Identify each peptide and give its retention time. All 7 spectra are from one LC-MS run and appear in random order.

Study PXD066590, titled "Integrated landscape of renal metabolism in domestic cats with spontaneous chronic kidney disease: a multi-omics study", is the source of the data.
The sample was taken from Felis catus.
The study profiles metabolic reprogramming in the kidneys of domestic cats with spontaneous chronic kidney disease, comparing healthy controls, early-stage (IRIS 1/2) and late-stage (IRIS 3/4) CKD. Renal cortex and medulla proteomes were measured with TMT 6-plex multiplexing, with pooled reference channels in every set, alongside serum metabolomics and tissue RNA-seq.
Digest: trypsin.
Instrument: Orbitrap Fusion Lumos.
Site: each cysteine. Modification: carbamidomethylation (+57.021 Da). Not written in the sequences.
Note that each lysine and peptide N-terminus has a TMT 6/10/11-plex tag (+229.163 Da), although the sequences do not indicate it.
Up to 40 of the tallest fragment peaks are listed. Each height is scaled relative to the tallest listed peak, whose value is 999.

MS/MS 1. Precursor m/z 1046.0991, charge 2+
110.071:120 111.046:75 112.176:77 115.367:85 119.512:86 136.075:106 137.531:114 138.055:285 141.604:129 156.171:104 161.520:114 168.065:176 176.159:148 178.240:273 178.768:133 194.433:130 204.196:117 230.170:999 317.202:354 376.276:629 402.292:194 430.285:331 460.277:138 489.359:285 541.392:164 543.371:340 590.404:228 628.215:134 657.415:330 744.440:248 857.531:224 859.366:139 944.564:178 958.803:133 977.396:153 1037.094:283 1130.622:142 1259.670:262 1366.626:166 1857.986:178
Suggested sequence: SILNSLSGEELETLK (prob. 99%)
Fragment matches: y1 = 376.276, y2 = 489.359, y3 = 590.404, b1 = 317.202, b2 = 430.285, b3 = 543.371, b4 = 657.415, b5 = 744.440, b6 = 857.531, b7 = 944.564, b9 = 1130.622, b10 = 1259.670, a2 = 402.292, p-H2O^2+ = 1037.094, intact tag = 230.170
Elution time: 143.7 minutes

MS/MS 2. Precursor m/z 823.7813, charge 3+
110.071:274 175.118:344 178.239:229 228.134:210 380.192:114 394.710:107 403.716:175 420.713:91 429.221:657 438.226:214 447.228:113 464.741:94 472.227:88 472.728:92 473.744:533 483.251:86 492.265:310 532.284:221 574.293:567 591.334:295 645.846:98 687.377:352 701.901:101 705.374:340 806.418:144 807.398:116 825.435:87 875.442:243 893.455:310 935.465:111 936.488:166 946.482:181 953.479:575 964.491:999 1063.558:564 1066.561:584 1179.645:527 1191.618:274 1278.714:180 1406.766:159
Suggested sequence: FDVNTSAVQVLIEHIGNLDR (prob. 99%)
Fragment matches: y1 = 175.118, y5 = 574.293, y6 = 687.377, y8 = 953.479, y9 = 1066.561, y10 = 1179.645, y11 = 1278.714, y12 = 1406.766, b2 = 492.265, b3 = 591.334, b4 = 705.374, b5 = 806.418, b6 = 893.455, b7 = 964.491, b8 = 1063.558, b9 = 1191.618, y7-H2O^2+ = 403.716, y8-H2O = 935.465, b6-H2O = 875.442, b7-H2O = 946.482, internal VQ = 228.134, internal IEH = 380.192, immonium H = 110.071
Elution time: 156.0 minutes

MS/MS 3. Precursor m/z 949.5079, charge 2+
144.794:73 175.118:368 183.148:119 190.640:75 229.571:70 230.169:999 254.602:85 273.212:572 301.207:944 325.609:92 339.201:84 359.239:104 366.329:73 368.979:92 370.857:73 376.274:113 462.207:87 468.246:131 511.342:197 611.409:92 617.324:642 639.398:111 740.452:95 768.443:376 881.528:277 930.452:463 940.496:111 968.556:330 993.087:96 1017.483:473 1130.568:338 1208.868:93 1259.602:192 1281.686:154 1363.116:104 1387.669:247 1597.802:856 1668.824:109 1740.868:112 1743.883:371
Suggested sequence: APLQELSPTDEEALR (prob. 99%)
Fragment matches: y1 = 175.118, y3 = 359.239, y5 = 617.324, y8 = 930.452, y9 = 1017.483, y10 = 1130.568, y11 = 1259.602, y12 = 1387.669, y14 = 1597.802, b1 = 301.207, b3 = 511.342, b4 = 639.398, b5 = 768.443, b6 = 881.528, b7 = 968.556, b10 = 1281.686, a1 = 273.212, a4 = 611.409, a5 = 740.452, p-H2O^2+ = 940.496, internal PLQ = 339.201, internal PLQE = 468.246, intact tag = 230.169
Elution time: 107.3 minutes

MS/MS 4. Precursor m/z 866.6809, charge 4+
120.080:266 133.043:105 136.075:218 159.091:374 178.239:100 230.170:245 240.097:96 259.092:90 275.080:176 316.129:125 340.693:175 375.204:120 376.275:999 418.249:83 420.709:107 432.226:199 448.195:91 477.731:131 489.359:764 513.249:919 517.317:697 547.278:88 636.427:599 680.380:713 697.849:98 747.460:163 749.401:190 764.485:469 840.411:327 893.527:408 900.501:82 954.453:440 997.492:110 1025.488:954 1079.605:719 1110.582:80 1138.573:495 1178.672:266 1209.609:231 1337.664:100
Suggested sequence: STVYCNAIAQGGEEEWNFVWEQFLK (prob. 99%)
Fragment matches: y1 = 376.275, y2 = 489.359, y3 = 636.427, y4 = 764.485, y5 = 893.527, y6 = 1079.605, y7 = 1178.672, b2 = 418.249, b3 = 517.317, b4 = 680.380, b5 = 840.411, b6 = 954.453, b7 = 1025.488, b8 = 1138.573, b9 = 1209.609, b10 = 1337.664, y4-NH3 = 747.460, a7 = 997.492, a8 = 1110.582, internal EE = 259.092, internal CN = 275.080, internal EW = 316.129, internal WNF = 448.195, immonium F = 120.080, immonium C(cam) = 133.043, immonium Y = 136.075, immonium W = 159.091, intact tag = 230.170
Elution time: 163.7 minutes

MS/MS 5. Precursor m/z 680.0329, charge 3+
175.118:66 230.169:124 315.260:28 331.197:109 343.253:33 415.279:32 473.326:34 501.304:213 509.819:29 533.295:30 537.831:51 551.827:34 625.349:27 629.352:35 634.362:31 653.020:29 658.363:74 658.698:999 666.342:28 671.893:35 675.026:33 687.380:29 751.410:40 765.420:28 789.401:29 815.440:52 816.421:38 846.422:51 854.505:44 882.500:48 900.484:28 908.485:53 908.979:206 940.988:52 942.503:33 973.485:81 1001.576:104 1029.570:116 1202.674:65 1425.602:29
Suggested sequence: LKEGDTM(ox)MGQQVAR (prob. 98%)
Fragment matches: y1 = 175.118, y6 = 658.363, y7 = 789.401, b1 = 343.253, b3^2+ = 415.279, b5^2+ = 501.304, b6^2+ = 551.827, b7^2+ = 625.349, y9-CH4SO = 973.485, a1 = 315.260, p-CH4SO^3+ = 658.698, intact tag = 230.169
Elution time: 31.4 minutes

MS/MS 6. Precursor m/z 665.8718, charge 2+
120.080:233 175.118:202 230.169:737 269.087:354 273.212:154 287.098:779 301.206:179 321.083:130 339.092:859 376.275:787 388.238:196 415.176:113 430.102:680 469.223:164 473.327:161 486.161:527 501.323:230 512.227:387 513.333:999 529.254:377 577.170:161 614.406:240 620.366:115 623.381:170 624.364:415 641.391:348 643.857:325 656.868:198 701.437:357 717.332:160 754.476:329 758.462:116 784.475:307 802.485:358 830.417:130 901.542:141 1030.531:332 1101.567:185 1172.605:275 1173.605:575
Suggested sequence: ASLLSTPPCR (prob. 99%)
Fragment matches: y1 = 175.118, y4 = 529.254, y6 = 717.332, y7 = 830.417, y9 = 1030.531, b1 = 301.206, b2 = 388.238, b3 = 501.323, b4 = 614.406, b5 = 701.437, b6 = 802.485, y3-NH3 = 415.176, y4-NH3 = 512.227, b6-H2O = 784.475, a1 = 273.212, a3 = 473.327, p-H2O^2+ = 656.868, intact tag = 230.169
Elution time: 51.9 minutes

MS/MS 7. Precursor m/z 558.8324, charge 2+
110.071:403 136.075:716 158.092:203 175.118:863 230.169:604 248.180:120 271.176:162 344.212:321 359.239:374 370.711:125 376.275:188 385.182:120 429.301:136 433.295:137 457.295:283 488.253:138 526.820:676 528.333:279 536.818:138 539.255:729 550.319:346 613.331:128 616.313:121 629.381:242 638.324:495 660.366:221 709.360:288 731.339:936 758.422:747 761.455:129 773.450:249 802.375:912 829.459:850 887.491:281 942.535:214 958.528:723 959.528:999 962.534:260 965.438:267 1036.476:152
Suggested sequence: NLATEALR (prob. 99%)
Fragment matches: y1 = 175.118, y3 = 359.239, y6 = 660.366, y7 = 773.450, b1 = 344.212, b2 = 457.295, b3 = 528.333, b4 = 629.381, b5 = 758.422, b6 = 829.459, b7 = 942.535, y1-NH3 = 158.092, y2-NH3 = 271.176, a2 = 429.301, p-NH3^2+ = 550.319, intact tag = 230.169
Elution time: 40.7 minutes